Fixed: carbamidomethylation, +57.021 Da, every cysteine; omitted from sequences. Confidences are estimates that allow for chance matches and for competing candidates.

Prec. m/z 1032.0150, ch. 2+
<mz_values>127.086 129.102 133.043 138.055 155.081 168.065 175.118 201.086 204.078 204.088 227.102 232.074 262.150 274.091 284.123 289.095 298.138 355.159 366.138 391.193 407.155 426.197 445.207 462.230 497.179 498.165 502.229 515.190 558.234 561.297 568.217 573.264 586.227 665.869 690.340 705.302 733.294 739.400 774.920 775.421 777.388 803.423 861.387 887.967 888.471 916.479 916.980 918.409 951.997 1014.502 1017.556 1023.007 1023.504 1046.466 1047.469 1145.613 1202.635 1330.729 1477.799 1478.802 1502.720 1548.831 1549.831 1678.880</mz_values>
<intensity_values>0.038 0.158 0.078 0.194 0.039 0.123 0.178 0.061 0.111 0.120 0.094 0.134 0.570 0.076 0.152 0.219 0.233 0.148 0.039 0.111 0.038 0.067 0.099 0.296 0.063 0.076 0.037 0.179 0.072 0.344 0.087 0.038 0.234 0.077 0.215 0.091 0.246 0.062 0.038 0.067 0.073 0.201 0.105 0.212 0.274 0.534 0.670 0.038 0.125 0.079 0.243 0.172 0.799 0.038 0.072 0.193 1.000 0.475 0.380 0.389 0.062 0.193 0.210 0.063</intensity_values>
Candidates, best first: {"CAGPEAFKGQTLLEVAESR": "99%"}
Modified residues: only the fixed ones
Formula: C88H143N25O30S
Cleavages seen: 16 of 18
Protein's organism: Equus caballus
Stretches of unproven order: P4-E5, T11-L12
Marked peaks: {"y1": 175.118, "y2": 262.150, "y3": 391.193, "y4": 462.230, "y5": 561.297, "y6": 690.340, "y7": 803.423, "y9": 1017.556, "y10": 1145.613, "y11": 1202.635, "y12": 1330.729, "y12++": 665.869, "y13": 1477.799, "y13++": 739.400, "y14": 1548.831, "y14++": 774.920, "y16++": 887.967, "y17++": 916.479, "y18++": 951.997, "b2": 232.074, "b3": 289.095, "b5": 515.190, "b6": 586.227, "b7": 733.294, "b8": 861.387, "b9": 918.409, "b10": 1046.466, "b14": 1502.720, "y4-NH3": 445.207, "b5-H2O": 497.179, "b6-H2O": 568.217, "a1": 133.043, "a2": 204.078, "a6": 558.234, "a7": 705.302, "p-H2O++": 1023.007, "p-NH3++": 1023.504, "int GP-CO": 127.086, "int GP": 155.081, "int EA": 201.086, "int PE": 227.102, "int GPE": 284.123, "int PEA": 298.138, "int AGPE": 355.159, "y14++ iso1": 775.421, "y16++ iso1": 888.471, "y17++ iso1": 916.980, "y13 iso1": 1478.802, "y14 iso1": 1549.831}

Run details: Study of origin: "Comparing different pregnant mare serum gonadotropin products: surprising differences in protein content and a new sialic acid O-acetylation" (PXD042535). Sampled organism(s): Equus caballus. Recorded for this sample: material: pregnant mare serum gonadotropin product; product: company D. Peptides were generated by digestion with trypsin. Spectra were acquired on Q Exactive.